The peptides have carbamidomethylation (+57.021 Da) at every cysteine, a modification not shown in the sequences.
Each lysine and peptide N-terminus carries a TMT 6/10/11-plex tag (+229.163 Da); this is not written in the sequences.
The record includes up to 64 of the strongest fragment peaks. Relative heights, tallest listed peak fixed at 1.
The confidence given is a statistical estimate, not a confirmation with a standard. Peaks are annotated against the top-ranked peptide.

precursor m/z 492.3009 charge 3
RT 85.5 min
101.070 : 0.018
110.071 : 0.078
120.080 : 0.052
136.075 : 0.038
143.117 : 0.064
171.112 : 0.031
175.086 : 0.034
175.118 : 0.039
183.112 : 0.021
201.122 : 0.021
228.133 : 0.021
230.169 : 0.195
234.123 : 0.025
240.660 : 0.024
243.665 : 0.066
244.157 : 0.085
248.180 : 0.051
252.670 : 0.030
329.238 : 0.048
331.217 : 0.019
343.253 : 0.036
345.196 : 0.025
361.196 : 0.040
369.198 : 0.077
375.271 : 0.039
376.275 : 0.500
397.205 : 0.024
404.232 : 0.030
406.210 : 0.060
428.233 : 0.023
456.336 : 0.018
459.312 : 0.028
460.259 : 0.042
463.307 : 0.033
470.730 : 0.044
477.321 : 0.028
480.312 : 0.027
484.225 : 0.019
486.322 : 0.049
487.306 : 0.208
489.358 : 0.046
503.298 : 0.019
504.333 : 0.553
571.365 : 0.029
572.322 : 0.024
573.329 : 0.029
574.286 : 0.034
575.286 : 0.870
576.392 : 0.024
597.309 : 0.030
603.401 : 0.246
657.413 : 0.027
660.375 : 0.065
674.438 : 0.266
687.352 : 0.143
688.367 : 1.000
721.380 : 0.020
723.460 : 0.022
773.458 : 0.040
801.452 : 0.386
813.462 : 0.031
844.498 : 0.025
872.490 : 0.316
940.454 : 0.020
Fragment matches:
ion	m/z
y1 +K	376.275
y2 +Q	504.333
y2 2+	252.670
y3 +V	603.401
y4 +A	674.438
b1 +T	331.217
b2 +E	460.259
b3 +D	575.286
b4 +I	688.367
b5 +I	801.452
b6 +A	872.490
y2-H2O	486.322
y2-NH3	487.306
y2-NH3 2+	244.157
y4-NH3	657.413
a4	660.375
a5	773.458
a6	844.498
internal AV-CO	143.117
internal AV	171.112
internal VQ	228.133
Imm-Q	101.070
tag ion	230.169
Candidates, best first:
1. TEDIIAVQK, 0.99
Mods: only the fixed ones | Elemental formula: C60[13C]8H117N13[15N]2O20 | Calculated mass: 1473.8808 Da | Share of listed intensity explained: 77% | Bond coverage: 8 of 8 | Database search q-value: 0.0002 | Protein match: Neprilysin (MME, A0ABI7WS94) | Measured neutral mass: 1473.881 Da | Residues the ladder does not order: none

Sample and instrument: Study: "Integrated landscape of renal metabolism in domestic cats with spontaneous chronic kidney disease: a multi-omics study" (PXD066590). The sample derives from Felis catus. Sample details: material: kidney cortex. The proteins underwent trypsin digestion. Analysis was carried out on Orbitrap Fusion Lumos.